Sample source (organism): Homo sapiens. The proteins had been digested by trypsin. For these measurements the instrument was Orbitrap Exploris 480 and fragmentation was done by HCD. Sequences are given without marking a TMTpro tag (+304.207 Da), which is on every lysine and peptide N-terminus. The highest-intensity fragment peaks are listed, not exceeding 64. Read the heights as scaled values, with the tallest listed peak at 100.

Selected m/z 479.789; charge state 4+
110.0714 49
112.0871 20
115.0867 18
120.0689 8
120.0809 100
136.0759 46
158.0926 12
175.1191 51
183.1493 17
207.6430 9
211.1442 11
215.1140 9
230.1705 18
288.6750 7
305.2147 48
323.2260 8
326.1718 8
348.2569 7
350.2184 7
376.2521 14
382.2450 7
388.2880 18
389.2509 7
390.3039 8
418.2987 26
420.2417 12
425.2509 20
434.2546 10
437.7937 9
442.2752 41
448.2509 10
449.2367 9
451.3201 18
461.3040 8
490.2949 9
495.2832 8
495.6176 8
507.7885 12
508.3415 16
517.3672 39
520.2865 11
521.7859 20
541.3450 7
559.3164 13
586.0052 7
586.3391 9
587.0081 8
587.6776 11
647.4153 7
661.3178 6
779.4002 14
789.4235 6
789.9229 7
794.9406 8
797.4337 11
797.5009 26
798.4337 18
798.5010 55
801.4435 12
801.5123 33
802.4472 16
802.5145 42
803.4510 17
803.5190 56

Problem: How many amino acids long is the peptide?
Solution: It has 11 residues.

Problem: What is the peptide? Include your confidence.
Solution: DRYGVFPLRGK, very strong

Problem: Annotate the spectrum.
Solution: 120.0809 imm. F | 305.2147 cleaved tag | 136.0759 imm. Y | 112.0871 imm. R-NH3 | 521.7859 b(6)++ | 451.3201 y(1) | 508.3415 y(2) | 779.4002 b(4)-NH3 | 559.3164 b(2)-NH3 | 420.2417 b(1) | 448.2509 b(5)++ | 437.7937 y(5)++ | 647.4153 y(3)-NH3 | 288.6750 b(2)++

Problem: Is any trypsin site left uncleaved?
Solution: Missed cleavages: 2; C-terminal to R2 and R9.

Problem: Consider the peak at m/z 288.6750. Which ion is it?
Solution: The m/z 288.6750 peak is b(2)++, meaning the first 2 residues (DR), charge 2+.

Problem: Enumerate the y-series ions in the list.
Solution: y1, y2 and y5.